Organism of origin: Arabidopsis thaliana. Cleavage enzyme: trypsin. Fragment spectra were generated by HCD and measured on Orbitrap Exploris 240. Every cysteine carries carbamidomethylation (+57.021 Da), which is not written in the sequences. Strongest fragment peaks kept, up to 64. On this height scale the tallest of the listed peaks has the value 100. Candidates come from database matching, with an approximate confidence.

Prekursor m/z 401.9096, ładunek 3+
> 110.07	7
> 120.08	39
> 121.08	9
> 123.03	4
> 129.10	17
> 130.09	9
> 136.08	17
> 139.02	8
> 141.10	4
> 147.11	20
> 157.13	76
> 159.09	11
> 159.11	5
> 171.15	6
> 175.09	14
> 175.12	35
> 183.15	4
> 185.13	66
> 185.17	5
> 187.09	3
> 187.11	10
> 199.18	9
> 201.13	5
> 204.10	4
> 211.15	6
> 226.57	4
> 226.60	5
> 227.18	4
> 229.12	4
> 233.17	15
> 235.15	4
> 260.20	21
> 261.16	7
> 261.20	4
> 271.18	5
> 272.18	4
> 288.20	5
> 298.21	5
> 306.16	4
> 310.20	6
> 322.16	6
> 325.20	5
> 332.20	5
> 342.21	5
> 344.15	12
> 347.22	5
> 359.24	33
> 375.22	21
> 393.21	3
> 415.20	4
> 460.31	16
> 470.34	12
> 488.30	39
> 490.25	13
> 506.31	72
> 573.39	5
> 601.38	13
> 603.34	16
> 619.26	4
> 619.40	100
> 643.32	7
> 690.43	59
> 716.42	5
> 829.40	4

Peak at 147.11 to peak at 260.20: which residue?
The difference is 113.09, which corresponds to leucine or isoleucine (L/I), residue mass 113.08.

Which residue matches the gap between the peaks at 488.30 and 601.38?
Gap of 113.08 observed, consistent with residue mass 113.08 for leucine or isoleucine (L/I).

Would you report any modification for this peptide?
None to report.

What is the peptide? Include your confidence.
RFALLLDDLK
Confidence: 0.99

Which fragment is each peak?
immonium F 120.08, y1-H2O 129.10, y1-NH3 130.09, y1 147.11, y2 260.20, internal-ALL 298.21, internal-FAL 332.20, internal-LDD 344.15, a3 347.22, b3 375.22, a4 460.31, b4 488.30, y4 490.25, a5 573.39, b5 601.38, y5 603.34, y6 716.42